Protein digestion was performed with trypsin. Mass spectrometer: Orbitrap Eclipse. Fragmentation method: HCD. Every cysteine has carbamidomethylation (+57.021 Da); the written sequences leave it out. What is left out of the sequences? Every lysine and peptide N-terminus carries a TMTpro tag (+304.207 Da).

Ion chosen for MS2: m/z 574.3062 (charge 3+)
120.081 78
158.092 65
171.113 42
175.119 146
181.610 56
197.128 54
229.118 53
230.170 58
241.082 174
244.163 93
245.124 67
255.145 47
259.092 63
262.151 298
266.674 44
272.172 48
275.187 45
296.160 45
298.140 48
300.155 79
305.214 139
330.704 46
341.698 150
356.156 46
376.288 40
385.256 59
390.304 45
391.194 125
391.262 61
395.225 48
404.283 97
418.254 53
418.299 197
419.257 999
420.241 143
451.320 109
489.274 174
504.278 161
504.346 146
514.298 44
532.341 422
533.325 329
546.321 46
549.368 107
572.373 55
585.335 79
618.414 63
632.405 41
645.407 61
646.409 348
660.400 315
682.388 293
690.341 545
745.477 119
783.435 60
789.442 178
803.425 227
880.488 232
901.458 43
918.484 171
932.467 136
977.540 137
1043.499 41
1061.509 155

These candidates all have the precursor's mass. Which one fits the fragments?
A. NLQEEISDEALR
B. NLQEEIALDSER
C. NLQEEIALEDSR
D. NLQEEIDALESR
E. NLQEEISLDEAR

Option D: NLQEEIDALESR. In terms of matched b and y ions, the counts are 10 for A, 11 for B, 11 for C, 13 for D and 10 for E.

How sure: very high, 99%
Marked peaks: 419.26: b1, 690.34: y6, 532.34: b2, 660.40: b3, 262.15: y2, 803.43: y7, 789.44: b4, 241.08: int. EE-H2O, 918.48: b5, 504.28: y4, 1061.51: y9, 175.12: y1, 504.35: a2, 305.21: whole tag, 932.47: y8, 391.19: y3, 300.16: int. IDA, 245.12: y2-NH3, 158.09: y1-NH3, 259.09: int. EE, 391.26: a1, 229.12: int. ID, 901.46: b5-NH3, 1043.50: y9-H2O, 632.41: a3